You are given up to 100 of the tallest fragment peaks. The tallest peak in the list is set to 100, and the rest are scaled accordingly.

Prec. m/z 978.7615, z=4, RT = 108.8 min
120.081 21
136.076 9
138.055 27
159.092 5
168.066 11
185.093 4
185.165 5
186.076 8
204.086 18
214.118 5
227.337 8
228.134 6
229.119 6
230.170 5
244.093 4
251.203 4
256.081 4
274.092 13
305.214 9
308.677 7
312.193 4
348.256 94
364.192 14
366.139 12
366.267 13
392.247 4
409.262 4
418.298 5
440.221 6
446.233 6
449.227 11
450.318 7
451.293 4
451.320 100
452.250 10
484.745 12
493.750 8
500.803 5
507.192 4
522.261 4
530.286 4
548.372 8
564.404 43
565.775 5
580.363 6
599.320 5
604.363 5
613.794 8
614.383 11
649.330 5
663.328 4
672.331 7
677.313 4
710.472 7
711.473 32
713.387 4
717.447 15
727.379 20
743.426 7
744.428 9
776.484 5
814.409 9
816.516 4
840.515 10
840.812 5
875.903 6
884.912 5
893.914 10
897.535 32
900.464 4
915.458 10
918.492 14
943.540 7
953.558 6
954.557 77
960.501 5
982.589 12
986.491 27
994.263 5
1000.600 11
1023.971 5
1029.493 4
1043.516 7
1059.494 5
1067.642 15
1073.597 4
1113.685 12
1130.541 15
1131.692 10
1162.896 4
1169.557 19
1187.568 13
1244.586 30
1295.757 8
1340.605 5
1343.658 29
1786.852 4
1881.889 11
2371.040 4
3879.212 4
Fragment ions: 451.320 -> y(1)+, 564.404 -> y(2)+, 711.473 -> y(3)+, 840.515 -> y(4)+, 897.535 -> y(5)+, 954.557 -> y(6)+, 1067.642 -> y(7)+, 1295.757 -> y(9)+, 452.250 -> b(1)+, 599.320 -> b(2)+, 727.379 -> b(3)+, 814.409 -> b(4)+, 915.458 -> b(5)+, 986.491 -> b(6)+, 1043.516 -> b(7)+, 1130.541 -> b(8)+, 1187.568 -> b(9)+, 1244.586 -> b(10)+, 1343.658 -> b(11)+, 1169.557 -> b(9)-H2O+, 1881.889 -> b(16)-H2O+, 214.118 -> internal GGV, 228.134 -> internal VQ, 229.119 -> internal VE, 244.093 -> internal GGE, 120.081 -> Imm-F, 305.214 -> intact tag
Candidates, best first: {"(+304.21)-M(+15.99)FQSTAGSGGVQEDALM(+15.99)AVSTLVEVLGGEFLK(+304.21)": "99%"}
Mods: a TMTpro tag on the N-terminus, oxidation on M1, oxidation on M17 and a TMTpro tag on K32
Elemental formula: C159[13C]14H281N37[15N]4O56S2
Precursor mass error: -0.6 ppm
Matched intensity: 48%
Cleavages seen: 19 of 31
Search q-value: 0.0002
Protein: Importin subunit beta-1 (Kpnb1, P52296)
Residues: 613-644
Taxon: Rattus norvegicus
Measured neutral mass: 3911.017 Da
Residues the ladder does not order: Q12-V23, E24-V25

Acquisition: Sample origin: Rattus norvegicus. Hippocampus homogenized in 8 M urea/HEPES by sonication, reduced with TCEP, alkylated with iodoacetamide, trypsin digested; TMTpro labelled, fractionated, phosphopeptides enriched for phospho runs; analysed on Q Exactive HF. Proteolytic enzyme: trypsin. Data were collected on Q Exactive HF.